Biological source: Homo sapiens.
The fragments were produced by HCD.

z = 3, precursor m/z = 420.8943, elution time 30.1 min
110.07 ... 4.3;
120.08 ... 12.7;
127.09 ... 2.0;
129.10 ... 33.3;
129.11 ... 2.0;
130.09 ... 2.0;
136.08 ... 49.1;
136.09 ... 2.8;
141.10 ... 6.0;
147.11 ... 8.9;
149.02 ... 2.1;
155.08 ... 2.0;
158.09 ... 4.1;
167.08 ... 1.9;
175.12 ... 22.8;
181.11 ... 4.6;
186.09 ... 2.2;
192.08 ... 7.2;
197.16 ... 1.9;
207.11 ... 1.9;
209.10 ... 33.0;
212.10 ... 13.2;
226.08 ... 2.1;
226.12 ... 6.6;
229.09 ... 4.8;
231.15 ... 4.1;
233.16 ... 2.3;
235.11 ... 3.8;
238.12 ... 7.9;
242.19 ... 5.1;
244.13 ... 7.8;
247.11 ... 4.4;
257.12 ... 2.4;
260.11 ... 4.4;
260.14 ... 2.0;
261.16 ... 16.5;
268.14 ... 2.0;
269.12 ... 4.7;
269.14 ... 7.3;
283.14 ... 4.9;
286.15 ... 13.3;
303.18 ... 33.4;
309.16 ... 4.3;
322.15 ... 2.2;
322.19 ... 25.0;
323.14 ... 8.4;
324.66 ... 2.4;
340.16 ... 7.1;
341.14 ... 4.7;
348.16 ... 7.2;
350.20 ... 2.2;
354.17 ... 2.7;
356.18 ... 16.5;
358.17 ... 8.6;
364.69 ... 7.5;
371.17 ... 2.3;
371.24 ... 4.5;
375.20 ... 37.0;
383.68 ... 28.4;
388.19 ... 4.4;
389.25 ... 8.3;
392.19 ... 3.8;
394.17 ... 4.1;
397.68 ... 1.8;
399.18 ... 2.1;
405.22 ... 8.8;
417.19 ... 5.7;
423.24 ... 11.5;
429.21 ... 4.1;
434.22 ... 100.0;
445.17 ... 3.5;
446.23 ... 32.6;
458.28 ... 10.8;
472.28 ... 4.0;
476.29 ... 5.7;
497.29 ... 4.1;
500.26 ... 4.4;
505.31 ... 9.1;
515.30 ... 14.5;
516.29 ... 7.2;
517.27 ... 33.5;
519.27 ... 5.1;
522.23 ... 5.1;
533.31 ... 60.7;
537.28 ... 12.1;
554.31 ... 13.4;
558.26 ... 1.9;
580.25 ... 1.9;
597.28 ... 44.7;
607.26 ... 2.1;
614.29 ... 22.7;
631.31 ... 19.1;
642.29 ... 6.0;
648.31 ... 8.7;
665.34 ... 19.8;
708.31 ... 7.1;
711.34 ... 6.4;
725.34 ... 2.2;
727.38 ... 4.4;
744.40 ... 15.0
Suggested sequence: KLFSGPNAANNK
Match probability: 99%
PTMs: none | Calculated mass: 1259.6622 Da | Precursor mass error: -0.9 ppm | Explained intensity: 40% | Taxon: Homo sapiens | Measured neutral mass: 1259.661 Da | Residues the ladder does not order: K1-L2
Matched peaks:
147.11	y1 +K
261.16	y2 +N
375.20	y3 +N
446.23	y4 +A
517.27	y5 +A
631.31	y6 +N
364.69	y7^2+ +P
242.19	b2 +KL
389.25	b3 +F
476.29	b4 +S
533.31	b5 +G
744.40	b7 +PN
129.10	y1-H2O
130.09	y1-NH3
244.13	y2-NH3
358.17	y3-NH3
429.21	y4-NH3
614.29	y6-NH3
711.34	y7-NH3
356.18	y7-NH3^2+
371.24	b3-H2O
458.28	b4-H2O
515.30	b5-H2O
727.38	b7-NH3
505.31	a5
257.12	int NAA
283.14	int PNA
340.16	int GPNA
354.17	int PNAA
371.17	int NAAN
120.08	imm(F)